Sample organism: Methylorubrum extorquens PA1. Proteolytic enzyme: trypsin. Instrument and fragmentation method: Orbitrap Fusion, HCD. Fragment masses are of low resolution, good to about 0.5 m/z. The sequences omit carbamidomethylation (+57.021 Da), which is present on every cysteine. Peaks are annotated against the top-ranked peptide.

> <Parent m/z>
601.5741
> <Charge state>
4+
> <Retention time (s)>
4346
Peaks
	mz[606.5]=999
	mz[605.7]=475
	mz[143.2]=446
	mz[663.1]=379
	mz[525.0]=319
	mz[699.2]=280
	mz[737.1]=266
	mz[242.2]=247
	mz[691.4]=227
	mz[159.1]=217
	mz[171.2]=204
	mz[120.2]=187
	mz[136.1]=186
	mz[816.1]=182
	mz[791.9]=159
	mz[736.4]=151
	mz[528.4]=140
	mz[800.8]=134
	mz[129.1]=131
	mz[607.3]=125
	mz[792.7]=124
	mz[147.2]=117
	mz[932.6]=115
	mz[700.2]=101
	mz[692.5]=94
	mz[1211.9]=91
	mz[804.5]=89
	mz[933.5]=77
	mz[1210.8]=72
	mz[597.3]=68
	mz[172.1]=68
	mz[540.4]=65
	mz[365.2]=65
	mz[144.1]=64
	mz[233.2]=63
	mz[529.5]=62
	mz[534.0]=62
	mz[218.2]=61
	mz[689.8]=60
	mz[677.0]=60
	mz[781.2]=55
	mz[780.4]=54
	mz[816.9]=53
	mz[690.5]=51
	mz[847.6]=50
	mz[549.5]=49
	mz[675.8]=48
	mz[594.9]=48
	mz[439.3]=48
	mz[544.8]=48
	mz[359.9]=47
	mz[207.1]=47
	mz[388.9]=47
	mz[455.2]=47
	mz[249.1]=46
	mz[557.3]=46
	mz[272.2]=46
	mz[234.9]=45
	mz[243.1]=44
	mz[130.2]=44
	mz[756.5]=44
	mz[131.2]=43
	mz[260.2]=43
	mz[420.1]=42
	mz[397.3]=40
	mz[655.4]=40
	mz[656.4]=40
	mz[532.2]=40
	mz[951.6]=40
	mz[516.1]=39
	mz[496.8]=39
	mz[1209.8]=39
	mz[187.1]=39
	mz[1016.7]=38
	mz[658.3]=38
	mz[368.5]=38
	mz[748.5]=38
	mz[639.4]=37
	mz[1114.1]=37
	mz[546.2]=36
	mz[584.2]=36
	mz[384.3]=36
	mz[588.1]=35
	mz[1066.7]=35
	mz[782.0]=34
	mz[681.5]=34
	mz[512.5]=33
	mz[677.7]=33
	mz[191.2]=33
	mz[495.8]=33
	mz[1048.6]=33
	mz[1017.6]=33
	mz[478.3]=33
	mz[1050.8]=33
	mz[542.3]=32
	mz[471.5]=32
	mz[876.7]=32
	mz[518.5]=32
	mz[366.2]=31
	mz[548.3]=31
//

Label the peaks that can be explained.
y1 +K at 147.2; y2 +A at 218.2; y3 +F at 365.2; y4 +I at 478.3; y5 +A at 549.5; y7 +AQ at 748.5; y8 +K at 876.7; y10 +GD at 1048.6; y10²⁺ at 525.0; y11 +Y at 1211.9; y11²⁺ at 606.5; y12²⁺ +L at 663.1; y13²⁺ +F at 736.4; y14²⁺ +Q at 800.8; b5 at 528.4; b6 +Y at 691.4; b7 +L at 804.5; b8 +Q at 932.6; y1-H2O or b2²⁺ at 129.1; imm F at 120.2; imm Y at 136.1; b5 isotope at 529.5; b6 isotope at 692.5; b8 isotope at 933.5

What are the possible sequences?
  KQAEAYLQFLYGDKAQAIFAK (confidence 0.99)

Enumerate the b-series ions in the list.
b5, b6, b7 and b8.

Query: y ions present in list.
y1, y2, y3, y4, y5, y7, y8, y10, y11, y12, y13 and y14.

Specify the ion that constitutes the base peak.
m/z 606.5 is labelled y11²⁺, which refers to the last 11 residues (YGDKAQAIFAK), charge 2+.